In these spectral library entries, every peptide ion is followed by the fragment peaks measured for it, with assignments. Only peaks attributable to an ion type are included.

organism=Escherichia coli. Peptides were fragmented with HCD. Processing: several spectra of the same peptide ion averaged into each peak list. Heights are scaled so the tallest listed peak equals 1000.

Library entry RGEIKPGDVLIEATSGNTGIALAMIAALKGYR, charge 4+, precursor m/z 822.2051
(270.109, 219) "internal PGD"
(369.177, 154) "internal PGDV"
(395.204, 313) "y3"
(427.230, 219) "b8++"
(456.257, 269) "b4"
(476.765, 266) "b9++"
(482.261, 138) "internal PGDVL"
(523.301, 233) "y4"
(533.307, 697) "b10++"
(584.353, 388) "b5"
(589.849, 373) "b11++"
(636.384, 214) "y5"
(639.375, 121) "y12++"
(654.370, 311) "b12++"
(689.889, 260) "b13++"
(707.422, 425) "y6"
(724.432, 126) "y14++"
(731.407, 116) "b14-H2O++"
(740.413, 151) "b14++"
(778.458, 797) "y7"
(853.452, 278) "b8"
(860.483, 269) "y17++"
(869.459, 175) "b17++"
(891.543, 554) "y8"
(903.999, 332) "y18++"
(939.489, 184) "b19-H2O++"
(948.496, 567) "b19++"
(952.519, 174) "b9"
(954.523, 450) "y19++"
(990.041, 369) "y20++"
(1005.038, 122) "b20++"
(1022.582, 790) "y9"
(1040.557, 288) "b21++"
(1045.559, 138) "y21-H2O++"
(1054.564, 508) "y21++"
(1065.604, 199) "b10"
(1093.619, 1000) "y10"
(1111.105, 235) "y22++"
(1132.618, 114) "b23++"
(1206.705, 552) "y11"
(1277.743, 826) "y12"
(1447.848, 239) "y14"
Match confidence: firm

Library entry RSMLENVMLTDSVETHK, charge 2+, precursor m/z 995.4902
(147.113, 127) "y1"
(266.161, 293) "y2-H2O"
(284.171, 442) "y2"
(385.220, 390) "y3"
(514.265, 169) "y4"
(588.297, 201) "b10++"
(617.306, 235) "b5"
(700.365, 287) "y6"
(830.414, 164) "b7"
(922.440, 208) "b16++"
(961.463, 226) "b8"
(986.486, 759) "parent-H2O++"
(986.986, 1000) "parent-NH3++"
(1074.539, 201) "b9"
(1175.596, 176) "b10"
(1290.620, 467) "b11"
(1476.717, 193) "b13"
(1605.756, 417) "b14"
(1678.817, 180) "a15"
(1688.798, 226) "b15-H2O"
(1706.811, 361) "b15"
Match confidence: firm